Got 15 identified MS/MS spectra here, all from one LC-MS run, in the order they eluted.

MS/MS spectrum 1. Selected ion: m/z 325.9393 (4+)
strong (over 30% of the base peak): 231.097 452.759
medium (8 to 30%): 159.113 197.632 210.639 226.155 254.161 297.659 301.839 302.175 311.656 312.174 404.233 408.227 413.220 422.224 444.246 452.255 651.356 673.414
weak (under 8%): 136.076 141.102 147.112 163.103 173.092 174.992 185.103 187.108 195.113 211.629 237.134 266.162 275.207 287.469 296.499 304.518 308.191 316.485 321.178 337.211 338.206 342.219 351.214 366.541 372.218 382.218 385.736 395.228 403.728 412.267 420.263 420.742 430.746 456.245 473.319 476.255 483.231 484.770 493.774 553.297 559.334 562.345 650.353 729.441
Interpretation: SVKEQGLFHKK
Confidence in the match: 90%
Bonds covered: 8 of 10
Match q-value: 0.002
From protein: Intermembrane lipid transfer protein VPS13C (VPS13C, Q709C8)
Fragment matches: 147.112 y1, 159.113 a2, 187.108 b2, 275.207 y2, 372.218 y9^3, 412.267 y3, 420.742 y7-NH3^2, 444.246 b4, 484.770 y8-H2O^2, 493.774 y8^2, 559.334 y4, 729.441 y6

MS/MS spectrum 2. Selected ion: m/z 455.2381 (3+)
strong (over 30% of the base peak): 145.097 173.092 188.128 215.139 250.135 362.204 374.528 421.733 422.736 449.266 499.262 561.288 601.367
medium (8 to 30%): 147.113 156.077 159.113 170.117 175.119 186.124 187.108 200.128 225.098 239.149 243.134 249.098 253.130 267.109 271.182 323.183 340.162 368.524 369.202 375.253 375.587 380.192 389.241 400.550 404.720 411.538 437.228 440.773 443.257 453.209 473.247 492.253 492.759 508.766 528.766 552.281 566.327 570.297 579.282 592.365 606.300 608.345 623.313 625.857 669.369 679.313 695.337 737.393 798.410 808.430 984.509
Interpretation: IEHSVEVAHGKAS
Confidence in the match: 99%
Bonds covered: 7 of 12
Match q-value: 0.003
From protein: Lysosomal-associated transmembrane protein 5 (LAPTM5, Q13571)
Fragment matches: 173.092 y4-NH3^2, 215.139 a2, 243.134 b2, 250.135 y5^2, 323.183 HGK internal, 362.204 y4, 374.528 y11^3, 380.192 b3, 453.209 EHSV internal, 492.759 y10^2, 499.262 y5, 561.288 y11^2, 570.297 y6, 669.369 y7, 695.337 b6, 798.410 y8, 984.509 y10

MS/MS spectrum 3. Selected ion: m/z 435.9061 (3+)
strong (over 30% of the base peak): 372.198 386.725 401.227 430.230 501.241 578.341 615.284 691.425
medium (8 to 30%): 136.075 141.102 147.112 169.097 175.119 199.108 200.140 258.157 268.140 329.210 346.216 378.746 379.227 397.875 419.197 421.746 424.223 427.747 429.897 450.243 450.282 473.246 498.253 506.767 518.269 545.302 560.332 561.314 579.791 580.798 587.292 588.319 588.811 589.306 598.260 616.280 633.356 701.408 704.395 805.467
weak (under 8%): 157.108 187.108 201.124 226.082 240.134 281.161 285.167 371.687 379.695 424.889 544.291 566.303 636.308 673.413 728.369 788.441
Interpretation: RTNENIQRFK
Confidence in the match: 99%
Bonds covered: 8 of 9
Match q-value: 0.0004
From protein: Ras GTPase-activating protein 1 (RASA1, P20936)
Fragment matches: 147.112 y1, 258.157 b2, 281.161 y4-NH3^2, 285.167 QR internal, 346.216 y5^2, 372.198 b3, 429.897 p-H2O^3, 430.230 p-NH3^3, 450.282 y3, 473.246 a4, 498.253 b8-NH3^2, 501.241 b4, 506.767 b8^2, 560.332 y4-H2O, 561.314 y4-NH3, 566.303 y9-H2O^2, 578.341 y4, 587.292 a5, 598.260 b5-NH3, 615.284 b5, 691.425 y5, 728.369 b6, 788.441 y6-NH3, 805.467 y6

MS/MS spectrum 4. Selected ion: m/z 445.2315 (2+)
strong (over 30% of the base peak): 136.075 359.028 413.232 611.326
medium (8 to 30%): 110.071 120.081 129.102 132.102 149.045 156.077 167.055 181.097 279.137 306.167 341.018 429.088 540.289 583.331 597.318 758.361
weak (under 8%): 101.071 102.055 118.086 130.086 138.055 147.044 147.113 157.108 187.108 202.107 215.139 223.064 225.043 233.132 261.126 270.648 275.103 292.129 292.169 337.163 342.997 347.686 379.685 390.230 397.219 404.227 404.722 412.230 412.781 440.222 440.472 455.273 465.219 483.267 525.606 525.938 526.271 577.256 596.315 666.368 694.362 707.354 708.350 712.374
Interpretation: RPASAGAM(+15.99)L
Confidence in the match: 99%
Bonds covered: 5 of 8
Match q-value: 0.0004
From protein: Myocyte-specific enhancer factor 2D (MEF2D, Q14814)
Fragment matches: 132.102 y1, 215.139 y2-CH4SO, 233.132 b5-H2O^2, 261.126 y2-H2O, 270.648 b6^2, 279.137 y2, 306.167 b7^2, 379.685 b8^2, 412.230 b4, 413.232 p-CH4SO^2, 455.273 a5, 483.267 b5, 540.289 b6, 583.331 a7, 611.326 b7, 694.362 b8-CH4SO, 758.361 b8

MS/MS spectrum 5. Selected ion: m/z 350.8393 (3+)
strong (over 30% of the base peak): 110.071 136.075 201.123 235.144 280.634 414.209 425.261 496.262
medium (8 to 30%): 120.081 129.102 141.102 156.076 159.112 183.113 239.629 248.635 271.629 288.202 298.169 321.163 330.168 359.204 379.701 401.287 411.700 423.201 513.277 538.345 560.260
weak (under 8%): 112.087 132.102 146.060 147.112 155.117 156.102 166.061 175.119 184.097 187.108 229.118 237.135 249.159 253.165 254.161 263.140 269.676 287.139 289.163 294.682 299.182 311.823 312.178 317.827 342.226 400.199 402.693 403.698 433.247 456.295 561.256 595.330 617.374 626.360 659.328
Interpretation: DLYVHTM(+15.99)R
Confidence in the match: 99%
Bonds covered: 5 of 7
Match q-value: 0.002
From protein: Integrator complex subunit 8 (INTS8, Q75QN2)
Fragment matches: 110.071 imm H, 112.087 imm R-NH3, 136.075 imm Y, 175.119 y1, 201.123 a2, 229.118 b2, 235.144 YV-CO internal, 237.135 VH internal, 248.635 y4-CH4SO^2, 263.140 YV internal, 271.629 y4-H2O^2, 280.634 y4^2, 298.169 y5-CH4SO^2, 321.163 y5-H2O^2, 330.168 y5^2, 359.204 y3-CH4SO, 379.701 y6-CH4SO^2, 400.199 YVH internal, 402.693 y6-H2O^2, 411.700 y6^2, 423.201 y3, 496.262 y4-CH4SO, 560.260 y4, 595.330 y5-CH4SO, 659.328 y5

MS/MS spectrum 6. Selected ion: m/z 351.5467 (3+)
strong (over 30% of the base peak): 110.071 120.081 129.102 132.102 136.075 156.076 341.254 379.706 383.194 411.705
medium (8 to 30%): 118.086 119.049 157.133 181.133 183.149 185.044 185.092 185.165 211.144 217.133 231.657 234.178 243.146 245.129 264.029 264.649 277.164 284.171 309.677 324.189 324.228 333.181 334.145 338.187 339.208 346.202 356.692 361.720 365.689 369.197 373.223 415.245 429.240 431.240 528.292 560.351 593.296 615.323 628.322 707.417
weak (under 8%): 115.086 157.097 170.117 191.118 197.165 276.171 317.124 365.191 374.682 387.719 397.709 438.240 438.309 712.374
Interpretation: KVIPSPFKH
Confidence in the match: 99%
Bonds covered: 6 of 8
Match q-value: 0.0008
From protein: Serine hydroxymethyltransferase, mitochondrial (SHMT2, P34897)
Fragment matches: 110.071 imm H, 120.081 imm F, 156.076 y1, 211.144 b2-NH3, 264.649 y4^2, 284.171 y2, 324.228 b3-NH3, 341.254 b3, 356.692 y6^2, 373.223 PFK internal, 431.240 y3, 438.309 b4, 528.292 y4, 615.323 y5, 712.374 y6

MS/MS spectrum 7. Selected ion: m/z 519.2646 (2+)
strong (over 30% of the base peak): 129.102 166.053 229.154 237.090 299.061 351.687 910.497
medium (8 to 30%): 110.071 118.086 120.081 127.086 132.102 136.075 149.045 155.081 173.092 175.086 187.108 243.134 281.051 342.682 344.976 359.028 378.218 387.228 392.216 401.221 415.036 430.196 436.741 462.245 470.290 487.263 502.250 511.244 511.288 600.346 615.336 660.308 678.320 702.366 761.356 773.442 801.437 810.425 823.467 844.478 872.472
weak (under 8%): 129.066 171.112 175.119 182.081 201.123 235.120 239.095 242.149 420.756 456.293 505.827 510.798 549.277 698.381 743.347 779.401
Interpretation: (-17.03)-QPRHISVAM(+15.99)
Confidence in the match: 98%
Bonds covered: 5 of 8
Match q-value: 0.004
From protein: Beta-1,4-galactosyltransferase 1 (B4GALT1, P15291)
Fragment matches: 110.071 imm H, 166.053 y1, 173.092 y2-CH4SO, 237.090 y2, 342.682 b6-H2O^2, 351.687 b6^2, 392.216 b7-H2O^2, 401.221 b7^2, 436.741 b8^2, 487.263 p-CH4SO^2, 502.250 b4, 615.336 b5, 702.366 b6, 773.442 a7, 801.437 b7, 844.478 a8, 872.472 b8

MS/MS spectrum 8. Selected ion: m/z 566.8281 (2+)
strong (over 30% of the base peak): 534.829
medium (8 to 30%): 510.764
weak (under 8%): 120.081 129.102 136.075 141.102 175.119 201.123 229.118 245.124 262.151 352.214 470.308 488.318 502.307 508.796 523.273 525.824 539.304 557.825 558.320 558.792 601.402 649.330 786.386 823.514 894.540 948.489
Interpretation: EVM(+15.99)RILISR
Confidence in the match: 90%
Bonds covered: 6 of 8
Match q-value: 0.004
From protein: Isobutyryl-CoA dehydrogenase, mitochondrial (ACAD8, Q9UKU7)
Fragment matches: 175.119 y1, 201.123 a2, 229.118 b2, 245.124 y2-NH3, 262.151 y2, 470.308 y4-H2O, 488.318 y4, 502.307 y8^2, 534.829 p-CH4SO^2, 557.825 p-H2O^2, 558.320 p-NH3^2, 601.402 y5, 894.540 b8-CH4SO

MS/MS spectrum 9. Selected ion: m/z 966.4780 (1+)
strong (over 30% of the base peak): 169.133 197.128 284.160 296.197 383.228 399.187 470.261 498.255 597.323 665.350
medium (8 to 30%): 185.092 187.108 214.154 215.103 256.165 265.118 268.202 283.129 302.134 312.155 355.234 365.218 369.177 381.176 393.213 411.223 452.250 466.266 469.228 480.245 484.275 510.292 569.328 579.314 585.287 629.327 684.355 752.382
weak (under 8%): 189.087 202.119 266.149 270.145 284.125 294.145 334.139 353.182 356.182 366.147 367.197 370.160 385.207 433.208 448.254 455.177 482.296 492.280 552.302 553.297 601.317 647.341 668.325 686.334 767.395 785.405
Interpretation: DVSPVVSTY
Confidence in the match: 99%
Bonds covered: 7 of 8
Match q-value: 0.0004
From protein: MAP7 domain-containing protein 3 (MAP7D3, Q8IWC1)
Fragment matches: 187.108 a2, 215.103 b2, 265.118 y2-H2O, 266.149 VSP-H2O internal, 283.129 y2, 284.160 VSP internal, 296.197 PVV internal, 302.134 b3, 370.160 y3, 381.176 b4-H2O, 383.228 VSPV internal, 399.187 b4, 469.228 y4, 470.261 a5, 480.245 b5-H2O, 484.275 PVVST internal, 498.255 b5, 569.328 a6, 579.314 b6-H2O, 597.323 b6, 647.341 y6-H2O, 665.350 y6, 684.355 b7, 752.382 y7, 767.395 b8-H2O, 785.405 b8

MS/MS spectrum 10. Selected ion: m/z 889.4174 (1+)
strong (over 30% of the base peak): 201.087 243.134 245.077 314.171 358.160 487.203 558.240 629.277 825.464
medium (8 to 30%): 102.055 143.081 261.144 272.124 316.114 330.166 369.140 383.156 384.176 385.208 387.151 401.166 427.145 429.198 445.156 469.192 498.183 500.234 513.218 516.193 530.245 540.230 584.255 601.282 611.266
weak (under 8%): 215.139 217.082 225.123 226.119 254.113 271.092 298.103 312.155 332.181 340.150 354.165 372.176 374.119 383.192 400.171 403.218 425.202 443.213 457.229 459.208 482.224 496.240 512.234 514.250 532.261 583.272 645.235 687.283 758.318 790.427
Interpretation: DEIEAAEL
Confidence in the match: 99%
Bonds covered: 6 of 7
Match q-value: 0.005
From protein: Integrator complex subunit 1 (INTS1, Q8N201)
Fragment matches: 102.055 imm E, 143.081 AA internal, 201.087 EA internal, 217.082 a2, 243.134 y2-H2O, 245.077 b2, 254.113 EAA-H2O internal, 261.144 y2, 272.124 EAA internal, 314.171 y3-H2O, 330.166 a3, 332.181 y3, 354.165 EIE-H2O internal, 358.160 b3, 372.176 EIE internal, 385.208 y4-H2O, 401.166 EAAE internal, 403.218 y4, 443.213 EIEA internal, 459.208 a4, 469.192 b4-H2O, 487.203 b4, 514.250 y5-H2O, 530.245 a5, 532.261 y5, 540.230 b5-H2O, 558.240 b5, 601.282 a6, 611.266 b6-H2O, 629.277 b6, 758.318 b7

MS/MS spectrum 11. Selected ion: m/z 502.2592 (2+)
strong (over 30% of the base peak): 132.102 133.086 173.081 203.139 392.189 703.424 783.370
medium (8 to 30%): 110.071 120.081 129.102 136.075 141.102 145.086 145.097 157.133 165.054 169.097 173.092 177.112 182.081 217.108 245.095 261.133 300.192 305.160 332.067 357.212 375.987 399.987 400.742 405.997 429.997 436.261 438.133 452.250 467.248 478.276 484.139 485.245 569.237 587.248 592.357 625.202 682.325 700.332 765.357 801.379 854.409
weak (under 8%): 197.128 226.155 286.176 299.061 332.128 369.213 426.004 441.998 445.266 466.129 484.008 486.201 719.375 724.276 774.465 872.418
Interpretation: SPM(+15.99)PGTLTAL
Confidence in the match: 99%
Bonds covered: 6 of 9
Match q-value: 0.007
From protein: Cell cycle checkpoint protein RAD1 (RAD1, O60671)
Fragment matches: 132.102 y1, 203.139 y2, 286.176 y3-H2O, 332.128 b3, 369.213 PGTL internal, 486.201 b5, 569.237 b6-H2O, 587.248 b6, 682.325 b7-H2O, 700.332 b7, 783.370 b8-H2O, 801.379 b8, 854.409 b9-H2O, 872.418 b9

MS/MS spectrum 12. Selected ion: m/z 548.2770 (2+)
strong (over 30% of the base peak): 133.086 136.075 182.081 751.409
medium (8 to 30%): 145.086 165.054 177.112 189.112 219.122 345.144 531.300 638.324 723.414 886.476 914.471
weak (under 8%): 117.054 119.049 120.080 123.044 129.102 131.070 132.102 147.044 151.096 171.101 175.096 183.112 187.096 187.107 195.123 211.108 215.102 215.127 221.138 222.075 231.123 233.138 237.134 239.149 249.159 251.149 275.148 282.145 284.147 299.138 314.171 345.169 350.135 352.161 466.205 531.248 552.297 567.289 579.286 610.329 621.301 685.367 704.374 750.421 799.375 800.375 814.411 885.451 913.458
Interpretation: (-17.03)-QVAERALYY
Confidence in the match: 99%
Bonds covered: 7 of 8
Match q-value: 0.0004
Fragment matches: 136.075 imm Y, 182.081 y1, 183.112 a2, 211.108 b2, 282.145 b3, 284.147 b5^2, 345.144 y2, 567.289 b5, 610.329 a6, 621.301 b6-NH3, 638.324 b6, 685.367 y5, 723.414 a7, 751.409 b7, 814.411 y6, 885.451 y7, 886.476 a8, 914.471 b8

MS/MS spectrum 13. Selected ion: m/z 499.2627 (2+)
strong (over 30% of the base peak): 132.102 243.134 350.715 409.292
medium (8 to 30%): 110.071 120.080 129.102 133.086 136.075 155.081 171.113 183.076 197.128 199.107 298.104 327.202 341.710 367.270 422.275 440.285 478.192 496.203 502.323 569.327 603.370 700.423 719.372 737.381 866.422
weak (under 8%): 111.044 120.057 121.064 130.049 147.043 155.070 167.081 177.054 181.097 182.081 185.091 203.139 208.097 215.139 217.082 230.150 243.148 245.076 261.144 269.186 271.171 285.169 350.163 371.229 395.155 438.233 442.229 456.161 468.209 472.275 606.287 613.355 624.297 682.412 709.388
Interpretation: (-17.03)-QADPTKLEL
Confidence in the match: 99%
Bonds covered: 7 of 8
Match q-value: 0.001
From protein: Pre-mRNA-splicing factor SLU7 (SLU7, O95391)
Fragment matches: 132.102 y1, 155.081 a2, 171.113 PT-CO internal, 181.097 PT-H2O internal, 183.076 b2, 199.107 PT internal, 230.150 TK internal, 243.134 y2-H2O, 243.148 y4-NH3^2, 261.144 y2, 298.104 b3, 327.202 PTK internal, 341.710 y6-H2O^2, 350.715 y6^2, 371.229 KLE internal, 395.155 b4, 440.285 PTKL internal, 442.229 DPTK internal, 468.209 a5, 472.275 TKLE internal, 478.192 b5-H2O, 496.203 b5, 502.323 y4, 569.327 PTKLE internal, 603.370 y5, 606.287 b6-H2O, 624.297 b6, 682.412 y6-H2O, 700.423 y6, 709.388 a7, 719.372 b7-H2O, 737.381 b7, 866.422 b8

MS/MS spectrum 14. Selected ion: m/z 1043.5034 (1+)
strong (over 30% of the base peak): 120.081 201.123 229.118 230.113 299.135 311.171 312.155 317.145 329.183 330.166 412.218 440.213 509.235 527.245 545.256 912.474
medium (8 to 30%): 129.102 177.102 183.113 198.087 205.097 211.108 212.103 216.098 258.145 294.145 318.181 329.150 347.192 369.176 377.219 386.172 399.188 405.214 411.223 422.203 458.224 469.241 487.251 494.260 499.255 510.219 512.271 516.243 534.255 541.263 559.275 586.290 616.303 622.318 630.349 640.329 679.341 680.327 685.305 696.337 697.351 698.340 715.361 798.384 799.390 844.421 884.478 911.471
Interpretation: EVTQSLGFY
Confidence in the match: 99%
Bonds covered: 6 of 8
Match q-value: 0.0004
From protein: Reelin (RELN, P78509)
Fragment matches: 120.081 imm F, 201.123 a2, 229.118 b2, 258.145 SLG internal, 299.135 TQS-H2O internal, 311.171 VTQ-H2O internal, 317.145 TQS internal, 318.181 LGF internal, 329.150 y2, 329.183 VTQ internal, 330.166 b3, 386.172 y3, 405.214 SLGF internal, 440.213 b4-H2O, 458.224 b4, 499.255 y4, 527.245 b5-H2O, 545.256 b5, 586.290 y5, 640.329 b6-H2O, 696.337 y6-H2O, 697.351 b7-H2O, 698.340 b7-NH3, 715.361 b7, 844.421 b8-H2O

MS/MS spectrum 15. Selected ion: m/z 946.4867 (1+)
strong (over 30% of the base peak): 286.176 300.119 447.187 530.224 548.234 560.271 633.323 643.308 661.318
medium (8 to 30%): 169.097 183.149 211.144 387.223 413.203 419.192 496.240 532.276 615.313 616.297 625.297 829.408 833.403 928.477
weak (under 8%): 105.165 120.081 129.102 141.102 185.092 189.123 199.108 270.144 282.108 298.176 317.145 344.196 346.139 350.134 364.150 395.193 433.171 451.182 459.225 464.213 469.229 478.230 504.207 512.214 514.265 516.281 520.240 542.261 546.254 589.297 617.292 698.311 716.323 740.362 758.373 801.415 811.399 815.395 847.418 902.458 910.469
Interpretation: LPSDFTPAV
Confidence in the match: 99%
Bonds covered: 8 of 8
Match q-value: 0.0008
From protein: Hemoglobin subunit alpha (HBA, P01966)
Fragment matches: 120.081 imm F, 141.102 PA-CO internal, 169.097 PA internal, 183.149 a2, 185.092 PS internal, 189.123 y2, 199.108 TP internal, 211.144 b2, 270.144 TPA internal, 282.108 PSD-H2O internal, 286.176 y3, 298.176 b3, 300.119 PSD internal, 346.139 DFT-H2O internal, 350.134 SDF internal, 364.150 DFT internal, 387.223 y4, 395.193 b4-H2O, 413.203 b4, 447.187 PSDF internal, 451.182 SDFT internal, 516.281 y5-H2O, 532.276 a5, 542.261 b5-H2O, 548.234 PSDFT internal, 560.271 b5, 633.323 a6, 643.308 b6-H2O, 661.318 b6, 740.362 b7-H2O, 758.373 b7, 801.415 a8, 811.399 b8-H2O, 815.395 y8-H2O, 829.408 b8, 833.403 y8, 928.477 p-H2O

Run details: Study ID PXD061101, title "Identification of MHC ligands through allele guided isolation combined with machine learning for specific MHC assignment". Source organism: Homo sapiens. The study tests how the acetonitrile concentration used to elute MHC class I ligands from C18 cartridges changes which ligands are recovered, including modified peptides and allele-specific ligands. Immunoprecipitated MHC eluates from one cell line lysate were split and eluted with 5%, 20%, 35%, 50% acetonitrile or a sequential mix. The data also support a new MHC class I ligand prediction algorithm. W6/32 immunoprecipitation of MHC class I from CHAPS lysates, TFA elution, split onto C18 Sep-Pak with 5/20/35/50% ACN or sequential elution, C18 desalting; nanoLC (EASY-nLC 1200, C18-AQ, 44 min) on Orbitrap Exploris 480 / Q Exactive, DDA. Keep in mind that nobody digested this sample with a protease before measuring it. Acquired with HCD fragmentation.